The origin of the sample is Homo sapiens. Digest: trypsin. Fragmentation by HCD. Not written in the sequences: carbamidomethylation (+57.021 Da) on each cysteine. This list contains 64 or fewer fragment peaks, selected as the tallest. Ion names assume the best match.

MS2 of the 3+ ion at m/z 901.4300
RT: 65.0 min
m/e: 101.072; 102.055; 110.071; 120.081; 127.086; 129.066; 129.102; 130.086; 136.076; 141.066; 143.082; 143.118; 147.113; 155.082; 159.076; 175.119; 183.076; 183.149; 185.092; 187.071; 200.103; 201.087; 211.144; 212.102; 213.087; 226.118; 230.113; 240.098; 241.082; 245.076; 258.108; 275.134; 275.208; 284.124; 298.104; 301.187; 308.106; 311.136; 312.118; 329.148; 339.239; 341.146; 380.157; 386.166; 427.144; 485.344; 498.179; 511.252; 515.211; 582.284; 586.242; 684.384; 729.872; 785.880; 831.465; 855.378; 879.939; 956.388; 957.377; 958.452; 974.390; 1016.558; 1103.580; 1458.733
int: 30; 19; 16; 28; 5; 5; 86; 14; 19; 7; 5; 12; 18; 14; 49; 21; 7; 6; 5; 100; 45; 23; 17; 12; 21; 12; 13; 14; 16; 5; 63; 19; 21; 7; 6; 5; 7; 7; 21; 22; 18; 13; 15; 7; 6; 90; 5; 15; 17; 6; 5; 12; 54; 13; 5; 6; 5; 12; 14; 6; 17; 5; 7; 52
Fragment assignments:
101.072 Q immonium
102.055 E immonium
127.086 PG-CO internal
129.066 AG internal
129.102 y1-H2O
130.086 y1-NH3
143.082 AA internal
147.113 y1
155.082 PG internal
159.076 a2
183.076 EA-H2O internal
183.149 PL-CO internal
187.071 b2
200.103 AQ internal
201.087 EA internal
211.144 PL internal
230.113 a3
240.098 b3-H2O
258.108 b3
275.208 y2
284.124 EPG internal
311.136 AQE-H2O internal
329.148 AQE internal
339.239 PLK internal
386.166 b4
485.344 y4
498.179 b5-NH3
515.211 b5
586.242 b6
729.872 y14^2
785.880 y15-NH3^2
831.465 y7
1016.558 y9
1103.580 y10
1458.733 y14
Top hit: DAAQEAEAGTGLEPGSNSGQCSVPLKK at M+1
Confidence in the match: very likely, 90%
Other contenders: none found
Mods: only the fixed ones | Bonds covered: 12 of 26 | Protein match: Aprataxin (APTX, Q7Z2E3) | Location: 141-167 | Neutral mass: 2701.268 Da (M+1 peak)